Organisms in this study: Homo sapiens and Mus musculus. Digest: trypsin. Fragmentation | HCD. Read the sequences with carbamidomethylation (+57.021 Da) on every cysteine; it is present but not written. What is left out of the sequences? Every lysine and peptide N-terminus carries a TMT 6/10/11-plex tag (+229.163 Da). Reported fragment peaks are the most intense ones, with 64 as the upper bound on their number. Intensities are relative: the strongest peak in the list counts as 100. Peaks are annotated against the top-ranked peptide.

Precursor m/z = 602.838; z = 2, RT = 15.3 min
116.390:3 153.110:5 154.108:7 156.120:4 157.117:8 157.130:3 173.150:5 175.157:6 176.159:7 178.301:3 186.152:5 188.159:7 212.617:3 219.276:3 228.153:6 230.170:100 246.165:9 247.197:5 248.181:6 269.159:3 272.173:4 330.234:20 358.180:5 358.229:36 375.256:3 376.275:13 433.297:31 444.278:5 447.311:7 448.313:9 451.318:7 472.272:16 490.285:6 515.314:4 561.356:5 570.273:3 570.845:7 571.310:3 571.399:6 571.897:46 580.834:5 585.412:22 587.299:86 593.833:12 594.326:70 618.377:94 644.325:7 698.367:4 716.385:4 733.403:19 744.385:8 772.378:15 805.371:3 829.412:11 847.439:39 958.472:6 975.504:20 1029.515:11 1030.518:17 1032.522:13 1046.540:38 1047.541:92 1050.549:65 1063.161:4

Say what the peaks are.
376.275 -> y1 | 433.297 -> y2 | 561.356 -> y3 | 618.377 -> y4 | 733.403 -> y5 | 847.439 -> y6 | 358.229 -> b1 | 472.272 -> b2 | 587.299 -> b3 | 644.325 -> b4 | 772.378 -> b5 | 570.273 -> b3-NH3 | 330.234 -> a1 | 444.278 -> a2 | 744.385 -> a5 | 593.833 -> precursor-H2O++ | 594.326 -> precursor-NH3++ | 230.170 -> tag ion

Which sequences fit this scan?
QNDGQGK (prob. 0.99)

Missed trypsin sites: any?
None.

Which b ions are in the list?
b1, b2, b3, b4 and b5.